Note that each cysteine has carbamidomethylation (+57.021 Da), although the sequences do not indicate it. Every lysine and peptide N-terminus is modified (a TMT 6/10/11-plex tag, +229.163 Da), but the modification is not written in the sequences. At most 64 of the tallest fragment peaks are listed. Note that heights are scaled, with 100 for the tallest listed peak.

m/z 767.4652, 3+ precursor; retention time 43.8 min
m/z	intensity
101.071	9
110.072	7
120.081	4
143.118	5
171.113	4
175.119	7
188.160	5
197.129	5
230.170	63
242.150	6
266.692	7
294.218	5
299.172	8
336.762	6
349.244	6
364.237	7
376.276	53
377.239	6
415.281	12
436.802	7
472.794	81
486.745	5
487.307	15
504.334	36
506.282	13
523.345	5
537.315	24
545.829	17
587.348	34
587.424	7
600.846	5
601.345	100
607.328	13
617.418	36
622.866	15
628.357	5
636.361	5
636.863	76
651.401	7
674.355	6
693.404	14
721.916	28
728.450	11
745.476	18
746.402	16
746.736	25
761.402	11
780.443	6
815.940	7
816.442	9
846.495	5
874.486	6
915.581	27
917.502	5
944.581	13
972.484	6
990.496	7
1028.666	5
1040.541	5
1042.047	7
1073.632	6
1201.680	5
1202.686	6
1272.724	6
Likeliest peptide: KIEDEQAIGIQLQK [0.99]
Precursor error: +0.8 ppm; Cleavage: one end was not made by the enzyme
Annotated peaks:
101.071	imm Q
143.118	int. IG-CO
171.113	int. IG
230.170	cleaved tag
242.150	int. IQ
294.218	b1++
299.172	int. GIQ
376.276	y1+
415.281	b3++
472.794	b4++
487.307	y2-NH3+
504.334	y2+
537.315	b5++
587.424	b1+
601.345	b6++
617.418	y3+
636.863	b7++
693.404	b8++
721.916	b9++
728.450	y4-NH3+
745.476	y4+
915.581	y6+
944.581	b4+
1028.666	y7+
1073.632	b5+
1201.680	b6+
1202.686	b6+ 13C
1272.724	b7+

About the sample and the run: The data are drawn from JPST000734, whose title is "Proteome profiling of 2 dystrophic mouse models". The sample was prepared from Mus musculus. Recorded for this sample: strain: C57BL/6 background; material: tibialis anterior muscle; health: mixed: healthy and Duchenne muscular dystrophy models; multiplexed genotypes: wild type, mdx, mdx52 (3 mice each); fraction: IEF fraction 64. Digested with trypsin. The instrument was Q Exactive, and the fragmentation method was HCD.